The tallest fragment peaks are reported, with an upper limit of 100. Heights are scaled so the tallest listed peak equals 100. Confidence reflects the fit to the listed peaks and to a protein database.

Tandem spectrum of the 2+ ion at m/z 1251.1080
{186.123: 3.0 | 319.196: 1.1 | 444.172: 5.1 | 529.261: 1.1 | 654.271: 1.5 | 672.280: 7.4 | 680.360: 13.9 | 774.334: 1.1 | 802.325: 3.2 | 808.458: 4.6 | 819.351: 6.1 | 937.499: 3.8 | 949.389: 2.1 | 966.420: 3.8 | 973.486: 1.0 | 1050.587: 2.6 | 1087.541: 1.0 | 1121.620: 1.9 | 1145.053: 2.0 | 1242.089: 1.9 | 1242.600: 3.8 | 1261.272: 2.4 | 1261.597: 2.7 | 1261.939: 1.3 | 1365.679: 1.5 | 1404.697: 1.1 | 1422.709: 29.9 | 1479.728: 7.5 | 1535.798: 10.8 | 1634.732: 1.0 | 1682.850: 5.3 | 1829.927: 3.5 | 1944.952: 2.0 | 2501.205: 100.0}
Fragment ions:
* 186.123 = a(2)
* 319.196 = y(3)
* 444.172 = b(4)
* 654.271 = b(6)-H2O
* 672.280 = b(6)
* 680.360 = y(6)
* 808.458 = y(7)
* 819.351 = b(7)
* 937.499 = y(8)
* 966.420 = b(8)
* 1050.587 = y(9)
* 1121.620 = y(10)
* 1242.089 = precursor-H2O²⁺
* 1242.600 = precursor-NH3²⁺
* 1365.679 = y(12)
* 1404.697 = y(13)-H2O
* 1422.709 = y(13)
* 1535.798 = y(14)
* 1682.850 = y(15)
* 1829.927 = y(16)
* 1944.952 = y(17)
* 2501.205 = precursor
Peptide candidates:
1. [Carbamidomethyl]-GVDDLDFFIGDEAIEKPTYATK (possible, 40%)
2. GVD[Carbamidomethyl]DLDFFIGDEAIEKPTYATK (unlikely, 15%)
3. GVDD[Carbamidomethyl]LDFFIGDEAIEKPTYATK (unlikely, 15%)
4. something else (unlikely, 30%)
Too few site-determining ions to place the modification firmly.
Neutral mass: 2500.201 Da

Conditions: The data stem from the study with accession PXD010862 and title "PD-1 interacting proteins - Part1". Taxon: Mus musculus. Short-term expanded CD4+ T cells were lysed in n-dodecyl-β-maltoside buffer. Affinity purification was on Strep-Tactin beads with D-biotin elution, then tryptic digestion. Analysis was on an Orbitrap Fusion Lumos using DDA HCD for the spectral library and SWATH-MS for quantification. Experimental condition: material: CD4+ effector T cells; extract: Strep-Tactin affinity purification of PD-1 complexes. Proteolysis was carried out with trypsin. The peptides were measured on Orbitrap Fusion Lumos. Fragment peaks have been charge-reduced to 1+ wherever their charge could be determined.